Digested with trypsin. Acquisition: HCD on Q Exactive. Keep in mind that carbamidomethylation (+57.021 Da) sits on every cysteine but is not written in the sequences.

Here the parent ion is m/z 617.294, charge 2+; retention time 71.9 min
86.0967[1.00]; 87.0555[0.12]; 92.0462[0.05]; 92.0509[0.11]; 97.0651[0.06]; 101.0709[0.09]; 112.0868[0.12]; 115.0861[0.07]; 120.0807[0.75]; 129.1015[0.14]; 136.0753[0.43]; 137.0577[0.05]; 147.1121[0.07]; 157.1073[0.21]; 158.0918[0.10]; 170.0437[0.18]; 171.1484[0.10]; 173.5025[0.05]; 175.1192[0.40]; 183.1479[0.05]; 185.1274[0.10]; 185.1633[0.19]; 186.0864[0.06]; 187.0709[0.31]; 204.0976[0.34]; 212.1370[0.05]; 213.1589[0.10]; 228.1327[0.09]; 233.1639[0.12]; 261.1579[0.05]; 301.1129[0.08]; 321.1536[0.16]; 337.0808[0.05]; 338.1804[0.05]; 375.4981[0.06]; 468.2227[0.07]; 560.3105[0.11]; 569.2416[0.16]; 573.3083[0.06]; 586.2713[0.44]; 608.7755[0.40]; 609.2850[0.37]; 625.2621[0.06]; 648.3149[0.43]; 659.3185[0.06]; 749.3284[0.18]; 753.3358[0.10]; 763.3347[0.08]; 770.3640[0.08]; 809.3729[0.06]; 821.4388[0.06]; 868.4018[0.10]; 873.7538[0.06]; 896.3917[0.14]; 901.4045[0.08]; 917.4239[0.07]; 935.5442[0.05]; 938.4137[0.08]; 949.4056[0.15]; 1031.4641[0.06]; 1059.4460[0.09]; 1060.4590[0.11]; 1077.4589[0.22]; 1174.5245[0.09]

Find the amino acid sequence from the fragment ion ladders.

The neutral mass of the precursor (m/z 617.294, 2+) is 1232.573 Da.

The y ladder begins at 19.018 (water plus a proton) and is read from the C-terminus:
y1 175.1192: +156.1014 = R
y2 338.1804: +163.0612 = Y
y4 648.3149: +310.1345 = a mass that would fit F + Y
y5 763.3347: +115.0198 = D
y6 949.4056: +186.0709 = W
y7 1077.4589: +128.0533 = Q
Delta (MH+ - last y): 156.12 = R

b ions read from the N-terminal end; the starting point is a proton (1.007):
b 586.2713: +585.2640 = an unresolved gap
b 749.3284: +163.0571 = Y
b 896.3917: +147.0633 = F
b 1059.4460: +163.0543 = Y
Final b -> MH+ less water: 156.12 = R

With a calculated mass of 1232.573 Da, RQWDYFYR is the matched peptide.

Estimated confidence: very high, 99%
Explained peaks: 101.0709 is Q immonium, 112.0868 is R-NH3 immonium, 120.0807 is F immonium, 136.0753 is Y immonium, 157.1073 is y1-H2O, 158.0918 is y1-NH3, 175.1192 is y1, 321.1536 is y2-NH3, 338.1804 is y2, 468.2227 is y3-NH3, 569.2416 is b4-NH3, 586.2713 is b4, 608.7755 is precursor-NH3 2+, 648.3149 is y4, 749.3284 is b5, 763.3347 is y5, 868.4018 is a6, 896.3917 is b6, 949.4056 is y6, 1031.4641 is a7, 1059.4460 is b7, 1060.4590 is y7-NH3, 1077.4589 is y7